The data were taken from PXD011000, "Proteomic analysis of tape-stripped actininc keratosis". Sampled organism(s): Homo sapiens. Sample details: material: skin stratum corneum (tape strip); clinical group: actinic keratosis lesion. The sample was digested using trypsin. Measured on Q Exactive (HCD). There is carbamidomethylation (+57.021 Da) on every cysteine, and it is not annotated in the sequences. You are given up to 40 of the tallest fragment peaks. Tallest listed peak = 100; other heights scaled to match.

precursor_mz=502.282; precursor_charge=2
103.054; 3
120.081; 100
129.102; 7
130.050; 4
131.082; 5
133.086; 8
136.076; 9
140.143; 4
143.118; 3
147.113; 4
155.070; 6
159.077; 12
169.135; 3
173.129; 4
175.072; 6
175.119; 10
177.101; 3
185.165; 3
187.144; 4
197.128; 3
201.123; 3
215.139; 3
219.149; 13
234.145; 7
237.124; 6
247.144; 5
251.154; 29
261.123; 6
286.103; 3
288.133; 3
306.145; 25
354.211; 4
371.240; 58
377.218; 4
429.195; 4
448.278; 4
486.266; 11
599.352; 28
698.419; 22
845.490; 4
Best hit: TGFVIDPVR
Certainty: near certain
Alternatives: none
Mods: none
Calculated mass: 1002.5498 Da
Cleavages seen: 6 of 8
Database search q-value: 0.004
Observed mass: 1002.549 Da
Termini: one end was not made by the enzyme
Interpreted peaks:
* 120.081 = imm. F
* 131.082 = a2
* 159.077 = b2
* 169.135 = int PV-CO
* 175.119 = y1
* 197.128 = int PV
* 219.149 = int FV-CO
* 247.144 = int FV
* 288.133 = b3-H2O
* 306.145 = b3
* 354.211 = y3-NH3
* 371.240 = y3
* 486.266 = y4
* 599.352 = y5
* 698.419 = y6
* 845.490 = y7